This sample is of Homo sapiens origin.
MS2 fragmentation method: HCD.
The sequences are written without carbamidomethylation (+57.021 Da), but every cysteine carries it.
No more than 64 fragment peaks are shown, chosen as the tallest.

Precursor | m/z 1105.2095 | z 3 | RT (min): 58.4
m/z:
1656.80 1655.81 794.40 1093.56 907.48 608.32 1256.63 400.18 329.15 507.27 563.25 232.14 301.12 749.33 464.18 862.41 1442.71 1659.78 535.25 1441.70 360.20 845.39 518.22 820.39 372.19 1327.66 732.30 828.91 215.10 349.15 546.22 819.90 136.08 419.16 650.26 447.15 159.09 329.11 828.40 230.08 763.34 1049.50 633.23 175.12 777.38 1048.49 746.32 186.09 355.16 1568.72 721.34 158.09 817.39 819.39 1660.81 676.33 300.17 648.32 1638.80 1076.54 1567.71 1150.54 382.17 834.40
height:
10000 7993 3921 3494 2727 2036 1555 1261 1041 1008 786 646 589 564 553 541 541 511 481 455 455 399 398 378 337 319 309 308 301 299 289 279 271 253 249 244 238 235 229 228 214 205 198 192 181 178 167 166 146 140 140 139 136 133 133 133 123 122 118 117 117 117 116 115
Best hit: [Acetyl]-RYVVTSVSWWSHKVDNAYWLWTFQGR, probability 0.90
Theoretical neutral mass: 3312.6257 Da; Intensity explained: 84%; Source protein: Eukaryotic translation initiation factor 3 subunit B (EIF3B, P55884); Protein positions: 664-689; Protein's organism: Homo sapiens
Peak labels: 136.08 (immonium Y) | 158.09 (y1-17) | 159.09 (immonium W) | 175.12 (y1) | 186.09 (internal-NA) | 215.10 (internal-VD) | 230.08 (internal-DN) | 232.14 (y2) | 300.17 (internal-WL) | 301.12 (internal-DNA) | 329.15 (internal-VDN) | 349.15 (internal-NAY) | 360.20 (y3) | 400.18 (internal-VDNA) | 464.18 (internal-DNAY) | 507.27 (y4) | 608.32 (y5) | 794.40 (y6) | 819.39 (y13-18(2+)) | 819.90 (y13-17(2+)) | 820.39 (y13-17(2+) M+1) | 828.40 (y13(2+)) | 828.91 (y13(2+) M+1) | 907.48 (y7) | 1076.54 (y8-17) | 1093.56 (y8) | 1256.63 (y9) | 1327.66 (y10) | 1441.70 (y11) | 1442.71 (y11 M+1) | 1655.81 (y13) | 1656.80 (y13 M+1)